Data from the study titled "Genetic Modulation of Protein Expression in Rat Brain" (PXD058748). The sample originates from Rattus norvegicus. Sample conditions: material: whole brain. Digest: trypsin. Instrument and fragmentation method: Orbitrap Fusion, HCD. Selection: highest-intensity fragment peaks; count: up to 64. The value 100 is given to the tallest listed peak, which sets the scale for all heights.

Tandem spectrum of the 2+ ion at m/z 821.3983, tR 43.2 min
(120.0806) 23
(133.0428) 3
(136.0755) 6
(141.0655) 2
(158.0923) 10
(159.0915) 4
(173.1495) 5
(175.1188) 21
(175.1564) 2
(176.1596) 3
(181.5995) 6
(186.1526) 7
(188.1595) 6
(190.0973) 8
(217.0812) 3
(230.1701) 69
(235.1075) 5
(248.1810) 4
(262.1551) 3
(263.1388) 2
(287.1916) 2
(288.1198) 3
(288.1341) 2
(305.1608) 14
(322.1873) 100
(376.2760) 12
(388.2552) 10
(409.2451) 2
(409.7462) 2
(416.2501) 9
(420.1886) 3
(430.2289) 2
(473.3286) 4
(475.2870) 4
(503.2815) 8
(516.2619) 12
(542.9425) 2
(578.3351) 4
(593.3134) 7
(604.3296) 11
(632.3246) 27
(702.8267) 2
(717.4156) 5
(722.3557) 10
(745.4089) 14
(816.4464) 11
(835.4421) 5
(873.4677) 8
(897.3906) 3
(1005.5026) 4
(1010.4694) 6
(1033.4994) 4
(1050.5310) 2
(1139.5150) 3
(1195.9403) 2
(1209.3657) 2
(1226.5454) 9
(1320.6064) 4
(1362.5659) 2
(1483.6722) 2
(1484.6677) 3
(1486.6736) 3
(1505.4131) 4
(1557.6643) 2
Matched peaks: 175.1188 y1 +R, 322.1873 y2 +F, 897.3906 y8, 1010.4694 y9 +L, 1139.5150 y10 +E, 1226.5454 y11 +S, 416.2501 b1 +[+229.1629]-W, 503.2815 b2 +S, 632.3246 b3 +E, 745.4089 b4 +L, 816.4464 b5 +A, 873.4677 b6 +G, 1033.4994 b7 +C[+57.0215], 1320.6064 b10 +TAD, 158.0923 y1-17, 305.1608 y2-17, 420.1886 y3-17, 388.2552 a1, 475.2870 a2, 604.3296 a3, 717.4156 a4, 1005.5026 a7, 217.0812 internal-SE, 288.1198 internal-TAD, 120.0806 Imm-F, 133.0428 Imm-C(cam), 159.0915 Imm-W, 230.1701 cleaved tag
Rank 1: [+229.1629]-WSELAGC[+57.0215]TADFR
Conf.: 0.99
Modified residues: a TMT 6/10/11-plex tag on the N-terminus and carbamidomethylation on C7
Bond coverage: 9 of 11